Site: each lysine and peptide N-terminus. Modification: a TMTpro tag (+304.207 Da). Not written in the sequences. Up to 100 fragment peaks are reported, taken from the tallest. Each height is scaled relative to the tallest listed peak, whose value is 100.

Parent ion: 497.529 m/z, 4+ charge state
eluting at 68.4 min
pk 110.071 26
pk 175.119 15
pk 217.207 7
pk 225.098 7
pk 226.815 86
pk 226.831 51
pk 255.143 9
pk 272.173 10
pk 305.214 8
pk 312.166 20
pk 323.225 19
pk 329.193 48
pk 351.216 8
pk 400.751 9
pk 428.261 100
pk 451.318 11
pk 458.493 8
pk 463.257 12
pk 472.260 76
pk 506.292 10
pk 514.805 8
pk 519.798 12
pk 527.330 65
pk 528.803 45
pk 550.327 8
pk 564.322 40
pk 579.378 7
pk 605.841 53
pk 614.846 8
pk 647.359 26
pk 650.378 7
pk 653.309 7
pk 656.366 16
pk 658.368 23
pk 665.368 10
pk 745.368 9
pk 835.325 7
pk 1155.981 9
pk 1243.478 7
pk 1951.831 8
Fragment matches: [(175.119, "y1 +R"), (272.173, "y2 +P"), (329.193, "y3 +G"), (428.261, "y4 +V"), (527.330, "y5 +V"), (658.368, "y6 +M"), (472.260, "b6(2+)"), (528.803, "b7(2+) +L"), (564.322, "b8(2+) +A"), (614.846, "b9(2+) +T"), (665.368, "b10(2+) +T"), (255.143, "y2-17"), (312.166, "y3-17"), (463.257, "b6-18(2+)"), (519.798, "b7-18(2+)"), (605.841, "b9-18(2+)"), (656.366, "b10-18(2+)"), (110.071, "immonium H"), (305.214, "tag ion")]
Putative peptide: HSSIVDLATTMVVGPR
ID confidence: 99%
Alternatives: none
Modifications: only the fixed ones
Chemical formula: C80[13C]7H148N22[15N]2O26S
Calculated monoisotopic mass: 1986.0893 Da
Explained intensity: 65%
Cleavages seen: 10 of 15
From protein: Glyceraldehyde-3-phosphate dehydrogenase (gapdh, Q6MP20)
Observed mass: 1986.087 Da

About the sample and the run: Source organism: Bdellovibrio bacteriovorus HD100. The sample: strain: HD100 and K-12 MG1655; material: cell pellet; genotype: wild type; medium: Ca/HEPES buffer. The protease here was trypsin. Instrument = Orbitrap Fusion Lumos.